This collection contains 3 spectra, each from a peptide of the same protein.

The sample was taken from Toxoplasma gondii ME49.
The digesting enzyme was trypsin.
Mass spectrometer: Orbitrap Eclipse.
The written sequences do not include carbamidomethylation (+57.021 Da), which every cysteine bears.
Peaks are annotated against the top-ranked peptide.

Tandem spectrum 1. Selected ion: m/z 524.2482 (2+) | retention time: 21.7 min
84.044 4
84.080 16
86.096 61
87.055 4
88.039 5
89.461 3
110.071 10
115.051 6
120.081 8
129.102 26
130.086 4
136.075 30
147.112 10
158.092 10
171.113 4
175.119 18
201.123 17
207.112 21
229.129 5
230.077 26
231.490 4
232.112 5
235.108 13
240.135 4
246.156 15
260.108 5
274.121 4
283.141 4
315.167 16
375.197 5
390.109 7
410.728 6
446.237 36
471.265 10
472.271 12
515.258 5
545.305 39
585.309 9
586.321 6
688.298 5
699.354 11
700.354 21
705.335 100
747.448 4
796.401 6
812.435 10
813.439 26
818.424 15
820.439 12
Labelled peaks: 175.119 -> y1 +R | 246.156 -> y2 +A | 375.197 -> y3 +E | 446.237 -> y4 +A | 545.305 -> y5 +V | 705.335 -> y6 +C | 818.424 -> y7 +I | 115.051 -> b2 +GG | 230.077 -> b3 +D | 158.092 -> y1-NH3 | 229.129 -> y2-NH3 | 87.055 -> a2 | 171.113 -> int(VA) | 232.112 -> int(CV-CO) | 260.108 -> int(CV) | 274.121 -> int(IC) | 84.044 -> E-H2O immonium | 86.096 -> L/I immonium | 88.039 -> D immonium
Candidate: GGDICVAEAR
Chance of being right: 99%
Alternative assignments: -
Further peaks fit a co-eluting peptide: AYLNNPAQR (2+, m/z 523.77): 235.108 -> b2 | 471.265 -> y4 | 585.309 -> y5 | 699.354 -> y6 | 812.435 -> y7

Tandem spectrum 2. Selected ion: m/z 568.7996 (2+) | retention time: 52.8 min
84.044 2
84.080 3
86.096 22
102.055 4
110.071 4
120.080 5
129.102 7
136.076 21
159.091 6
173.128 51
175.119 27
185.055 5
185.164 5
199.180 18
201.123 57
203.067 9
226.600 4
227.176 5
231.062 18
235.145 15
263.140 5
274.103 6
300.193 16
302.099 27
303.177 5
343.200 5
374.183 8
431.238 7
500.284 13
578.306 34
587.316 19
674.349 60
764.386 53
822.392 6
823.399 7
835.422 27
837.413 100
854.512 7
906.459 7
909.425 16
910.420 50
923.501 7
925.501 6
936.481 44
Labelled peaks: 175.119 -> y1 +R | 500.284 -> y4 +PLD | 587.316 -> y5 +S | 674.349 -> y6 +S | 837.413 -> y7 +Y | 936.481 -> y8 +V | 201.123 -> b2 +SL | 300.193 -> b3 +V | 173.128 -> a2 | 235.145 -> int(VY-CO) | 263.140 -> int(VY) | 86.096 -> L/I immonium | 136.076 -> Y immonium
Candidate: SLVYSSPLDR
Chance of being right: 99%
Alternative assignments: -
Further peaks fit a co-eluting peptide: DDAAWFQQR (2+, m/z 568.76): 231.062 -> b2 | 302.099 -> b3 | 303.177 -> y2 | 431.238 -> y3 | 578.306 -> y4 | 764.386 -> y5 | 835.422 -> y6 | 906.459 -> y7

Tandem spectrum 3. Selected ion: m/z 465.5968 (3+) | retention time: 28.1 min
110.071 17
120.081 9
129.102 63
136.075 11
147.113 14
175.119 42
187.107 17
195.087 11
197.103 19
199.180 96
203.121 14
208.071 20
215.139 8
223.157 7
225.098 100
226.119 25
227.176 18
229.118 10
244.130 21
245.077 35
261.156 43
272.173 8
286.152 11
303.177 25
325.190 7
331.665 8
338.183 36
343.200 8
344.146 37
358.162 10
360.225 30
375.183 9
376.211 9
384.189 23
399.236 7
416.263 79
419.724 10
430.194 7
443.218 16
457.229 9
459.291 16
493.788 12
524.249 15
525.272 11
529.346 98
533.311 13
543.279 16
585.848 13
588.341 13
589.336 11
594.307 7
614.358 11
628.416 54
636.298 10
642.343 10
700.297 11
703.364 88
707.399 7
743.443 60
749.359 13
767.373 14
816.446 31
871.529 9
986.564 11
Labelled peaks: 175.119 -> y1 +R | 303.177 -> y2 +Q | 416.263 -> y3 +L | 529.346 -> y4 +L | 628.416 -> y5 +V | 743.443 -> y6 +D | 871.529 -> y7 +K | 986.564 -> y8 +D | 493.788 -> y8++ | 585.848 -> y10++ +LA | 225.098 -> b2 +SH | 338.183 -> b3 +L | 524.249 -> b5 +AD | 767.373 -> b7 +KD | 384.189 -> b7++ | 286.152 -> y2-NH3 | 399.236 -> y3-NH3 | 749.359 -> b7-H2O | 375.183 -> b7-H2O++ | 197.103 -> a2 | 199.180 -> int(LL-CO) | 227.176 -> int(LL) | 244.130 -> int(DK) | 343.200 -> int(KDV) | 430.194 -> int(ADKD) | 110.071 -> H immonium
Candidate: SHLADKDVLLQR
Chance of being right: 99%
Alternative assignments: -

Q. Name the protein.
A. Proteophosphoglycan PPG1 (PPG1, A0A125YQC7).